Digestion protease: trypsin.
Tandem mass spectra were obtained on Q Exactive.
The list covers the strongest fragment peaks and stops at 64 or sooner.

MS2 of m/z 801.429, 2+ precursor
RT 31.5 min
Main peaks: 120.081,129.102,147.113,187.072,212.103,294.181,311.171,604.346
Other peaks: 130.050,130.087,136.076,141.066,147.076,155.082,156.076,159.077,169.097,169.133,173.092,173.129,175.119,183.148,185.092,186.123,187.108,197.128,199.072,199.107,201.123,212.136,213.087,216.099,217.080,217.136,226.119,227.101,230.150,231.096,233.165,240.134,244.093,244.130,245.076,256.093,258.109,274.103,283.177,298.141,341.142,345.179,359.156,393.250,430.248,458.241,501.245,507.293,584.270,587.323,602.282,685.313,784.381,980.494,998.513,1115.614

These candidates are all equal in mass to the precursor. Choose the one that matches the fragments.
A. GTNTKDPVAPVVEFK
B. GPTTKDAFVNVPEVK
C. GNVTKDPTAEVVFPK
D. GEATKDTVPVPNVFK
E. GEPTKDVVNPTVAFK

D, peptide GEATKDTVPVPNVFK. b and y ions matched in the spectrum: 3 for A, 2 for B, 1 for C, 11 for D and 3 for E.

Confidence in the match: 0.99
Interpreted peaks:
F immonium: 120.08
y(1)-18: 129.10
y(1)-17: 130.09
y(1): 147.11
internal AT-18: 155.08
a(2): 159.08
internal VP-28: 169.13
internal AT: 173.09
internal TV-28: 173.13
b(2): 187.07
internal VP: 197.13
internal DT-18: 199.07
internal TV: 201.12
internal PN: 212.10
internal DT: 217.08
internal TK: 230.15
internal KD: 244.13
b(3): 258.11
y(2): 294.18
internal VPN: 311.17
b(4)-18: 341.14
internal TKD: 345.18
b(4): 359.16
y(3): 393.25
internal PNVF: 458.24
y(4): 507.29
b(6)-18: 584.27
y(5)-17: 587.32
b(6): 602.28
y(5): 604.35
b(7)-18: 685.31
b(8)-18: 784.38
b(10): 998.51
y(10): 1115.61